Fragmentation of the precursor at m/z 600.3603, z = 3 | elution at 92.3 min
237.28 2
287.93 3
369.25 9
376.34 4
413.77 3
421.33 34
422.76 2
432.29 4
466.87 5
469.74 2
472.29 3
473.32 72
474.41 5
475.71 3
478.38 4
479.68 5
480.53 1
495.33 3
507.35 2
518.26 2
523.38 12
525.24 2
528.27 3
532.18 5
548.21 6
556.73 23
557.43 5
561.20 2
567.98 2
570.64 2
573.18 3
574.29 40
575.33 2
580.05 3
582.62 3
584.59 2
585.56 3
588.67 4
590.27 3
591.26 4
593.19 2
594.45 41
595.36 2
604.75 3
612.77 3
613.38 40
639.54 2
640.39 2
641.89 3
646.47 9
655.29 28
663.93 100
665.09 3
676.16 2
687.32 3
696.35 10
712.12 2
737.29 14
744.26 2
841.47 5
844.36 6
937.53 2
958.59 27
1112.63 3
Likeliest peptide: [TMT6plex]-ELTLSANPGITPK[TMT6plex]
Est. probability: 0.99
Close rivals: none
PTMs: a TMT 6/10/11-plex tag on the N-terminus and a TMT 6/10/11-plex tag on K13; Precursor error: -0.8 ppm; Matched intensity: 69%; Bond coverage: 9 of 12; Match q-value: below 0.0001; Precursor neutral mass: 1798.059 Da; Stretches of unproven order: E1-L2, L4-A6
What each peak is:
m/z 376.34: y1+
m/z 421.33: y6++
m/z 472.29: b2+
m/z 473.32: y2+
m/z 474.41: y2+ isotope
m/z 478.38: y7++
m/z 528.27: b8++
m/z 556.73: b9++
m/z 573.18: b3+
m/z 574.29: y3+
m/z 575.33: y3+ isotope
m/z 594.45: parent-H2O+++
m/z 613.38: b10++
m/z 663.93: b11++
m/z 687.32: y4+
m/z 841.47: y6+
m/z 844.36: b6+
m/z 958.59: b7+
m/z 1112.63: b9+

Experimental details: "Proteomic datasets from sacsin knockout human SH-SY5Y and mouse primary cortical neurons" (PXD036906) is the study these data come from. The biological source of the sample is Mus musculus. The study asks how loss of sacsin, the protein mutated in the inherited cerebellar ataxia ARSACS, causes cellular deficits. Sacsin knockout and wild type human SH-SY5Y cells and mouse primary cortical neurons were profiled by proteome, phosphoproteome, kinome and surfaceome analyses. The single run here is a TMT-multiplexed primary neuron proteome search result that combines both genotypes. The sample was digested using trypsin. Acquired with CID fragmentation. Fragments were measured at unit resolution, so match them within 0.5 m/z.